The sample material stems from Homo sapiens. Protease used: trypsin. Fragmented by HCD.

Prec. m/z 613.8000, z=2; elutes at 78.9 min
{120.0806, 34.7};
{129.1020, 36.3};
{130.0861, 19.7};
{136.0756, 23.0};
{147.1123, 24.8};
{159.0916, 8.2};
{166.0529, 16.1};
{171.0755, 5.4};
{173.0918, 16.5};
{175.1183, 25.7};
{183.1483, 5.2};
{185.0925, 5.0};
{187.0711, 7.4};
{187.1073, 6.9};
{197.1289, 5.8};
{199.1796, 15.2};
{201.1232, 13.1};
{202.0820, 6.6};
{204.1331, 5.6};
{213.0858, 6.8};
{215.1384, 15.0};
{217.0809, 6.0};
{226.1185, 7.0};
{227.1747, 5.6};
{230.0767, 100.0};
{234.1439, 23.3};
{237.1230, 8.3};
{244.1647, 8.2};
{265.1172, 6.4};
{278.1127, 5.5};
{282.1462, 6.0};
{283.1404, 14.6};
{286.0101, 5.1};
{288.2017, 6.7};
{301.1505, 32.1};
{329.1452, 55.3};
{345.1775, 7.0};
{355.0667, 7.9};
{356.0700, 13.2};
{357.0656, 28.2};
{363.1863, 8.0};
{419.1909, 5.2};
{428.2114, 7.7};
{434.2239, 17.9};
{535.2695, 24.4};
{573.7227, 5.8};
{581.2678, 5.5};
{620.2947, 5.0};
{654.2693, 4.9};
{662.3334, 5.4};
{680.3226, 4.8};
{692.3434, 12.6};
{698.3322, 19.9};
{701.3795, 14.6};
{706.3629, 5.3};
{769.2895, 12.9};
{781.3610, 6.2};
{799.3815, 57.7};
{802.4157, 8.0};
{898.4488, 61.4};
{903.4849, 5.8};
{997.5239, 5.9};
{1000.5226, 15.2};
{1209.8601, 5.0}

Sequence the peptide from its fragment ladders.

Given a precursor m/z of 613.8000 and a charge of 2+, the neutral mass equals 1225.585 Da.

Take water plus a proton (19.018) as the start and read the y series from the C-terminus:
y1 147.1123: +128.0945 = K
y2 234.1439: +87.0316 = S
y3 363.1863: +129.0424 = E
y4 434.2239: +71.0376 = A
y5 535.2695: +101.0456 = T
y6 698.3322: +163.0627 = Y
y7 799.3815: +101.0493 = T
y8 898.4488: +99.0673 = V
y9 997.5239: +99.0751 = V
Beyond the last y ion, up to the whole peptide (MH+): 229.07 = a mass that would fit D + N

From a start of one proton (1.007), the b ions read from the N-terminal end:
b2 230.0767: +229.0694 = a mass that would fit D + N
b3 329.1452: +99.0685 = V
b4 428.2114: +99.0662 = V

Putting the steps together: [229.0694 Da]VVTYTAESK. This is not a full sequence.

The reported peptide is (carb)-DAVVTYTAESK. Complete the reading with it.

(carb)-DA weighs 229.070, for the gap of 229.0694.
The peptide's calculated mass is 1225.583 Da.

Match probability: 90%
Peaks accounted for:
129.10: y1-H2O
130.09: y1-NH3
136.08: Y immonium
147.11: y1
173.09: internal TA
201.12: internal VT
202.08: a2
217.08: internal ES
230.08: b2
234.14: y2
237.12: internal TY-CO
265.12: internal TY
301.15: a3
329.15: b3
345.18: y3-H2O
363.19: y3
428.21: b4
434.22: y4
535.27: y5
680.32: y6-H2O
698.33: y6
799.38: y7
898.45: y8
997.52: y9